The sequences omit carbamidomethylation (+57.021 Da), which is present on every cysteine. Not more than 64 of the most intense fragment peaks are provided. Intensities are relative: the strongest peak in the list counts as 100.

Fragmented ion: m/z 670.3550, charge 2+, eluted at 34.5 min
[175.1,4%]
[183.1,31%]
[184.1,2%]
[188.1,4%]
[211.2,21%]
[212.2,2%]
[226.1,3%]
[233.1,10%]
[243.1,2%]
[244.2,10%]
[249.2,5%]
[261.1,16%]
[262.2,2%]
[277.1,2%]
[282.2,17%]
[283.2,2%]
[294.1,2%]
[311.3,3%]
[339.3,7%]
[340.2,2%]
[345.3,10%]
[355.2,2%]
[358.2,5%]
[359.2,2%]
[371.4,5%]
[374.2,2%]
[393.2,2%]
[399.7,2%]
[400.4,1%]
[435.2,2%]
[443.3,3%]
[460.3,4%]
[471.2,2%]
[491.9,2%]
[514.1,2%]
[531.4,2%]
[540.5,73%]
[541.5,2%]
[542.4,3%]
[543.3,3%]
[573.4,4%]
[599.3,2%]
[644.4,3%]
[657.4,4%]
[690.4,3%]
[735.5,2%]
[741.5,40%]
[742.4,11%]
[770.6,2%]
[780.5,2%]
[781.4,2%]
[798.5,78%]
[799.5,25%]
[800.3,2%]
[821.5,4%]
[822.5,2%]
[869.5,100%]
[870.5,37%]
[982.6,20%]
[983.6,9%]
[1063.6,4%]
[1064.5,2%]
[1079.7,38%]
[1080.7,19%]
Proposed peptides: {"MEPLAGPALDAVR": "secure, 99%"}
Mods: none | Theoretical neutral mass: 1338.6966 Da | Precursor mass error: -0.8 ppm | Explained intensity: 76% | Cleavages seen: 10 of 12 | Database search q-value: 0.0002
Peaks accounted for:
ion	m/z
y1	175.1
a2	233.1
b2	261.1
y3	345.3
b3	358.2
y7++	371.4
y8++	399.7
y4	460.3
b4	471.2
y11-H2O++	531.4
y11++	540.5
b5	542.4
y5	573.4
b6	599.3
y6	644.4
y7	741.5
y7 13C	742.4
y8	798.5
y8 13C	799.5
y9	869.5
y9 13C	870.5
y10	982.6
y10 13C	983.6
y11	1079.7
y11 13C	1080.7

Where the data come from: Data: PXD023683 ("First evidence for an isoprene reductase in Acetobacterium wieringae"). Sample details: organism: enrichment culture (Acetobacterium wieringae and Comamonas sp.); material: cells; medium: H2/bicarbonate minimal medium; treatment: isoprene; time: 10 days. Cleaved with trypsin. Spectra from Orbitrap Fusion Lumos, fragmentation method HCD. Fragment m/z values are accurate only to about 0.5.